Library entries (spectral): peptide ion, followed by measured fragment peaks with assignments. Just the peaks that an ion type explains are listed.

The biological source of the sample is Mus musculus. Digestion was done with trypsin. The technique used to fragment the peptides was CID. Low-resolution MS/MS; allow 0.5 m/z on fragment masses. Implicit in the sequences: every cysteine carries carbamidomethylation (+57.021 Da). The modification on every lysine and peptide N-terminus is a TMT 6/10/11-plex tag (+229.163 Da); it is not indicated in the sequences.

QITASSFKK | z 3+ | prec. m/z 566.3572
330.29 9 a_1
358.32 30 b_1 or y_1-H2O
367.41 9 y_2^2
376.29 16 y_1
440.97 10 y_3^2
471.23 20 b_2
484.26 13 y_4^2
527.92 15 y_5^2
560.48 65 p-H2O^3
613.89 65 y_7^2
670.46 100 y_8^2
Probability correct: 99%

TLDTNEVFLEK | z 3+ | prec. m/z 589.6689
331.02 4 b_1
376.19 46 y_1
377.14 6 y_1 isotope
383.35 23 y_4^2
432.79 3 y_5^2
444.10 2 b_2
452.09 3 b_6^2
501.47 24 b_7^2
505.24 60 y_2
506.25 12 y_2 isotope
575.50 78 b_8^2
583.60 14 p-H2O^3
600.28 3 y_3-H2O
618.21 14 y_3
619.14 7 y_3 isotope
631.97 100 b_9^2
660.21 6 b_4
696.46 49 b_10^2
765.23 15 y_4
766.16 5 y_4 isotope
903.20 5 b_6
1002.22 12 b_7
1003.27 8 b_7 isotope
1149.29 3 b_8
1150.39 2 b_8 isotope
Probability correct: 99%

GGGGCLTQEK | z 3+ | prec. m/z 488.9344
317.16 8 y_3^2
344.18 17 b_2
366.12 10 b_6^2
376.20 70 y_1
377.21 19 y_1 isotope
407.88 14 b_7-H2O^2
416.72 36 b_7^2
480.61 19 b_8^2
482.88 100 p-H2O^3
505.15 23 y_2
506.21 4 y_2 isotope
545.13 60 b_9^2
633.48 22 y_3
731.13 10 b_6
832.19 4 b_7
Probability correct: 98%

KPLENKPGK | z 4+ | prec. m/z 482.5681
294.43 49 b_1^2
376.27 10 y_1
448.04 19 y_8^3
530.31 17 y_3
587.35 9 b_1
622.44 9 y_7^2
671.04 100 y_8^2
Probability correct: 99%

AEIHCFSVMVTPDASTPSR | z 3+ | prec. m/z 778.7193
301.22 7 b_1
494.47 12 b_6^2
537.70 15 b_7^2
587.30 26 b_8^2
600.15 7 y_6-H2O
618.05 9 y_6
652.91 74 b_9^2
702.51 91 b_10^2
744.14 66 b_11-H2O^2
747.77 6 y_14^2
752.94 100 b_11^2
772.87 15 p-H2O^3
828.11 8 y_15^2
830.27 67 y_8
831.36 25 y_8 isotope
840.15 15 b_5
913.24 7 y_9-H2O
931.31 36 y_9
932.33 16 y_9 isotope
988.87 7 b_16^2
1030.43 23 y_10
1031.30 8 y_10 isotope
1161.37 8 y_11
Probability correct: 99%

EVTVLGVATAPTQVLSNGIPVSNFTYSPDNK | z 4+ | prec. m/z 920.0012
658.23 7 b_4
702.11 46 y_4
703.27 10 y_4 isotope
771.33 5 b_5
789.27 34 y_5
790.29 15 y_5 isotope
798.23 13 b_14^2
799.48 100 y_12^2
828.28 9 b_6
855.36 8 b_15^2
898.44 6 b_16^2
927.36 13 b_7
928.45 7 b_7 isotope
952.19 16 y_6
953.28 4 y_6 isotope
983.92 14 b_18^2
985.40 9 y_16^2
998.40 5 b_8
1040.59 50 b_19^2
1053.31 8 y_7
1054.43 4 y_7 isotope
1091.00 4 y_18^2
1099.44 6 b_9
1100.63 4 b_9 isotope
1152.41 9 b_10-H2O
1170.44 17 b_10
1171.43 9 b_10 isotope
1254.20 35 y_21^2
Probability correct: 99%